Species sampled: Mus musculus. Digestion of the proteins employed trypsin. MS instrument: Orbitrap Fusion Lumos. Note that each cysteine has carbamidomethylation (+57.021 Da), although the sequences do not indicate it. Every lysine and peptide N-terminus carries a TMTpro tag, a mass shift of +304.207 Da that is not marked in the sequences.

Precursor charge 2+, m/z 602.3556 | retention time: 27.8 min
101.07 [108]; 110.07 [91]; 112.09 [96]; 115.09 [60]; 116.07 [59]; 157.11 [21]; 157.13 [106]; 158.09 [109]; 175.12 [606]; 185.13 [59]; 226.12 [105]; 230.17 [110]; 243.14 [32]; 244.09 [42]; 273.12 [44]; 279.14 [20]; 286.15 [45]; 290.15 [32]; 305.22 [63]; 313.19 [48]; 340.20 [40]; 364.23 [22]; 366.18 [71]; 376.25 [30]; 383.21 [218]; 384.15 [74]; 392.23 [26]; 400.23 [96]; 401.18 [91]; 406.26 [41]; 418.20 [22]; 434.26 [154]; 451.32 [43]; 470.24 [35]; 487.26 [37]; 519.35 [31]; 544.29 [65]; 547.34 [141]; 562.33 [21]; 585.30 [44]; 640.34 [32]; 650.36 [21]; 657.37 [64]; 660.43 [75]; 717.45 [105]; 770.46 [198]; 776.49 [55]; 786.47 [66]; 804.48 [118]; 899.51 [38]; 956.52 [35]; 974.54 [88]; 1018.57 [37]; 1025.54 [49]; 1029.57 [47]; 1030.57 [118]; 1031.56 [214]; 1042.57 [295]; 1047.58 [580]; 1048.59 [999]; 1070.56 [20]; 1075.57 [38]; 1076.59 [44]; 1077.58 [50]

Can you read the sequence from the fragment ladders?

The neutral mass calculated from the precursor m/z 602.3556 and charge 2+ is 1202.697 Da.

Beginning at water plus a proton (19.018), read the y ions from the C-terminus:
y1 175.12: +156.10 = R
y3 400.23: +225.11 = a gap that may be P + Q (this step gives no order)
y4 487.26: +87.03 = S
y5 544.29: +57.03 = G
y6 657.37: +113.08 = L/I
y7 770.46: +113.09 = L/I
Step from the last y ion to MH+: 433.24 = E with the terminal +304.21

Reading from the N-terminal end, the b series starts at a proton (1.007):
b1 434.26: +433.25 = E with the terminal +304.21
b2 547.34: +113.08 = L/I
b3 660.43: +113.09 = L/I
b4 717.45: +57.02 = G
b5 804.48: +87.03 = S
The last b ion falls 381.21 short of MH+ minus water, which corresponds to an unassigned stretch

Putting the steps together: ELLGS<225.11>R. This is not a full sequence. Mass does not tell L from I, so L stands for either.

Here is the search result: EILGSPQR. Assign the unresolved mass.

PQ accounts for the 225.11 gap (calc. 225.111).
The whole peptide comes to 1202.694 Da, against 1202.697 measured.

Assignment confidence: 99%
Fragment assignments: y1 at 175.12; y3 at 400.23; y4 at 487.26; y5 at 544.29; y6 at 657.37; y7 at 770.46; b1 at 434.26; b2 at 547.34; b3 at 660.43; b4 at 717.45; b5 at 804.48; y1-H2O at 157.11; y1-NH3 at 158.09; y2-NH3 at 286.15; y4-NH3 at 470.24; y6-NH3 at 640.34; b5-H2O at 786.47; a1 at 406.26; a2 at 519.35; a5 at 776.49; immonium Q at 101.07; immonium R-NH3 at 112.09; whole tag at 305.22